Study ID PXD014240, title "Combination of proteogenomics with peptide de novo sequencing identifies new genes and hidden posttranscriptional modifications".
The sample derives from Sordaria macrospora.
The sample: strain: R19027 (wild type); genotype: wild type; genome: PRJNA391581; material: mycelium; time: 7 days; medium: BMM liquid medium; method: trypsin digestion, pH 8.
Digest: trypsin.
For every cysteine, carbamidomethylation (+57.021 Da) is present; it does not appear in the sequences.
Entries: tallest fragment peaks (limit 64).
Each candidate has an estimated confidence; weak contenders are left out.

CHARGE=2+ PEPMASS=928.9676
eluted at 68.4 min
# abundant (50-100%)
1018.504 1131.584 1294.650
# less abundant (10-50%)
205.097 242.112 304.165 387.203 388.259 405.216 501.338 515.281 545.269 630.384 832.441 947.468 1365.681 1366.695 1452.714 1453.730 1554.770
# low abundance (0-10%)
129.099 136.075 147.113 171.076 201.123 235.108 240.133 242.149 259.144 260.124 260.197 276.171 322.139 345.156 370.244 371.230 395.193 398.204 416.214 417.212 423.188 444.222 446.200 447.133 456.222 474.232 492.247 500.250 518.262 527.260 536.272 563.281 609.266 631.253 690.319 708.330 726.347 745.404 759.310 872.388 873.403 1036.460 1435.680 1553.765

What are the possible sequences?
- FGVTSAYLADSDELQIK	99%

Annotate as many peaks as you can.
136.075 Y immonium, 147.113 y1, 201.123 internal VT, 205.097 b2, 235.108 internal AY, 242.112 internal TSA-H2O, 242.149 internal LQ, 260.124 internal TSA, 260.197 y2, 276.171 a3, 304.165 b3, 322.139 internal SAY, 370.244 y3-H2O, 371.230 y3-NH3, 387.203 b4-H2O, 388.259 y3, 405.216 b4, 423.188 internal TSAY, 447.133 internal DSDE, 474.232 y8^2, 492.247 b5, 501.338 y4, 545.269 b6-H2O, 563.281 b6, 630.384 y5, 708.330 b7-H2O, 726.347 b7, 745.404 y6, 832.441 y7, 947.468 y8, 1018.504 y9, 1131.584 y10, 1294.650 y11, 1365.681 y12, 1435.680 y13-NH3, 1452.714 y13, 1553.765 y14

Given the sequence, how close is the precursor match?
Against the calculated m/z of 928.9675, the error is +0.2 ppm.

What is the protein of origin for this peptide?
Glutamate synthase [NADH] (SMACR_02431, A0A8S8ZNE8), residues 999 to 1015.

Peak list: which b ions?
b2, b3, b4, b5, b6 and b7.

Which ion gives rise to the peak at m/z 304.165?
m/z 304.165 is labelled b3, which refers to the first 3 residues (FGV), charge 1+.